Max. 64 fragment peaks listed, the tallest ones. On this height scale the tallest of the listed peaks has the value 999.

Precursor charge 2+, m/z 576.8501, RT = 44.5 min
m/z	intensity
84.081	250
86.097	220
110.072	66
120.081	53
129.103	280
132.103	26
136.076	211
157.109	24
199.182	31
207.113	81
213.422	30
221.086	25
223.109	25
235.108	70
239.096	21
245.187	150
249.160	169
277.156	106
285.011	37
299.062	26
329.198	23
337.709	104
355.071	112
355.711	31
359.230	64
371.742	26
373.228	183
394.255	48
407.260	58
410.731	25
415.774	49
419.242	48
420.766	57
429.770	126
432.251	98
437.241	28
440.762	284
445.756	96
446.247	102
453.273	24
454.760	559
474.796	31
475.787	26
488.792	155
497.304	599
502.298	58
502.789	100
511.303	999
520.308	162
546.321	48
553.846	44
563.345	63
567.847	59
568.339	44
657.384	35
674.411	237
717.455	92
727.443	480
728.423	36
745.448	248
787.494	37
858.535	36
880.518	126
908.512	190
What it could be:
* RFKNKAYLL (0.99)
Modifications: none
Formula: C55H89N15O12
Theoretical neutral mass: 1151.6815 Da
Precursor mass error: +3.6 ppm
Share of listed intensity explained: 65%
Bond coverage: 5 of 8
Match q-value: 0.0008
Neutral mass: 1151.686 Da
Ions assigned: immonium K-NH3 84.081, immonium L/I 86.097, immonium F 120.081, y1 132.103, immonium Y 136.076, AY-CO internal 207.113, AY internal 235.108, y2 245.187, YL-CO internal 249.160, YL internal 277.156, b5-NH3^2 329.198, b5^2 337.709, b6^2 373.228, b7-H2O^2 445.756, b7-NH3^2 446.247, b7^2 454.760, b8-H2O^2 502.298, b8-NH3^2 502.789, b8^2 511.303, b4 546.321, parent-H2O^2 567.847, parent-NH3^2 568.339, b5-NH3 657.384, b5 674.411, a6 717.455, b6-H2O 727.443, b6-NH3 728.423, b6 745.448, a7 880.518, b7 908.512

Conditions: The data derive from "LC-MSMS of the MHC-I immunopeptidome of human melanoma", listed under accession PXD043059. The sample comes from Homo sapiens. The samples were not digested with a protease. Acquisition was done on orbitrap.